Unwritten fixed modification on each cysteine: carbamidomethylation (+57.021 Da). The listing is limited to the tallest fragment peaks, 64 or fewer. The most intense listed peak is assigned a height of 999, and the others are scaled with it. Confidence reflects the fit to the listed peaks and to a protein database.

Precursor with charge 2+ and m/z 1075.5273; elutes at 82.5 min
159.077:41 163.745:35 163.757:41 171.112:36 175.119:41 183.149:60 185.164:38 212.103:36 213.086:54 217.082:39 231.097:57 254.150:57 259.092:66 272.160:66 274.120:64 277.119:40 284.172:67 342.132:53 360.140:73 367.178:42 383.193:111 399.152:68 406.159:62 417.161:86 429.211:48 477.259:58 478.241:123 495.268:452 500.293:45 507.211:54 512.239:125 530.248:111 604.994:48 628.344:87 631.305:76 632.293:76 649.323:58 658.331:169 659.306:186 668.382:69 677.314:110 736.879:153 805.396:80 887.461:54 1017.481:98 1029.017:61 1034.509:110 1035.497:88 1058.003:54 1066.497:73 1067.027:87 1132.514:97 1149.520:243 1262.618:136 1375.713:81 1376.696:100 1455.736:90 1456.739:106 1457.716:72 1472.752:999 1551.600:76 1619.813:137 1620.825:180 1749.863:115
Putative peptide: LGTEEFPLIDQTFYPNHK picked at isotope +1, 0.90
PTMs: none
Elemental formula: C100H145N23O30
Intensity explained: 75%
From protein: Synapsin-1 (Syn1, O88935)
Position in protein: 239-256
Residues whose order the peaks leave open: L1-G2, Q11-T12, P15-N16, H17-K18
Peak annotations: 284.17 is y2, 495.27 is y4, 658.33 is y5, 805.40 is y6, 1034.51 is y8, 1149.52 is y9, 1262.62 is y10, 1375.71 is y11, 1472.75 is y12, 736.88 is y12 2+, 1619.81 is y13, 171.11 is b2, 272.16 is b3, 530.25 is b5, 677.31 is b6, 887.46 is b8, 477.26 is y4-H2O, 478.24 is y4-NH3, 1017.48 is y8-NH3, 1132.51 is y9-NH3, 1455.74 is y12-NH3, 254.15 is b3-H2O, 383.19 is b4-H2O, 512.24 is b5-H2O, 659.31 is b6-H2O, 649.32 is a6, 159.08 is int. GT, 212.10 is int. PN, 213.09 is int. TE-H2O, 231.10 is int. TE, 259.09 is int. EE, 277.12 is int. EF, 342.13 is int. TEE-H2O, 360.14 is int. TEE, 406.16 is int. EEF, 417.16 is int. GTEE, 507.21 is int. TEEF, 1456.74 is y12-NH3 13C, 1620.83 is y13 13C

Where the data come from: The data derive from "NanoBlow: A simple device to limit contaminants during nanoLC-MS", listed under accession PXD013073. Sample origin: Mus musculus. The study tests a simple gas-curtain device (NanoBlow) that keeps contaminant ions out of the mass spectrometer inlet during nanoLC-MS. A mouse brain tryptic digest was injected repeatedly at two peptide loads to follow contaminant build-up and peptide identifications over many injections. Recorded for this sample: material: brain tryptic digest; dose: 100 ng peptide injected. Proteolysis: trypsin. Setup: Q Exactive, HCD.